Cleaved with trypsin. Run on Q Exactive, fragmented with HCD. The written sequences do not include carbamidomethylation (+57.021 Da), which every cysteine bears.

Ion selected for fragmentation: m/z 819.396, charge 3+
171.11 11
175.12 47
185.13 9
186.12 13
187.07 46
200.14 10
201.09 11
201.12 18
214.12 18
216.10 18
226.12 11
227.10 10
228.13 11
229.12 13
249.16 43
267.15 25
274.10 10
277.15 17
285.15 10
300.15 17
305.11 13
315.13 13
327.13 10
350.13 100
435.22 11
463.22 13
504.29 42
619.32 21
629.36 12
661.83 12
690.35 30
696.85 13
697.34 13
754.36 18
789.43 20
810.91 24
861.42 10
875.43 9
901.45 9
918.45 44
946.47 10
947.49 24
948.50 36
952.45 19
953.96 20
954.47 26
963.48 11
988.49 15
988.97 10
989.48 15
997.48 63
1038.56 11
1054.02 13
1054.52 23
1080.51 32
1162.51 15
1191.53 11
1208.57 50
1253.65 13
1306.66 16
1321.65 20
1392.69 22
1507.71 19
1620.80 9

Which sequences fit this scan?
GEYLSASQLDALQQM(diox)VADSNKR - high

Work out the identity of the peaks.
  175.12 y1
  504.29 y4
  619.32 y5
  690.35 y6
  789.43 y7
  952.45 y8
  1080.51 y9
  1208.57 y10
  1321.65 y11
  1392.69 y12
  696.85 y12²⁺
  1507.71 y13
  754.36 y13²⁺
  1620.80 y14
  810.91 y14²⁺
  918.45 y16²⁺
  953.96 y17²⁺
  997.48 y18²⁺
  1054.02 y19²⁺
  187.07 b2
  350.13 b3
  463.22 b4
  1191.53 y10-NH3
  988.97 y18-NH3²⁺
  435.22 a4
  171.11 internal VA
  185.13 internal AL
  201.12 internal LS
  216.10 internal SQ
  229.12 internal LD
  249.16 internal YL-CO
  274.10 internal ADS
  277.15 internal YL
  300.15 internal LDA
  954.47 y17²⁺ isotope
  989.48 y18-NH3²⁺ isotope
  1054.52 y19²⁺ isotope

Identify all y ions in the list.
y1, y4, y5, y6, y7, y8, y9, y10, y11, y12, y13, y14, y16, y17, y18 and y19.

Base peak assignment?
mz=350.13; ion=b3; description=the first 3 residues (GEY), charge 1+

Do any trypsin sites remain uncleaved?
The missed-cleavage count is 1, with no cut after K21.

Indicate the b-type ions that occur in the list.
b2, b3 and b4.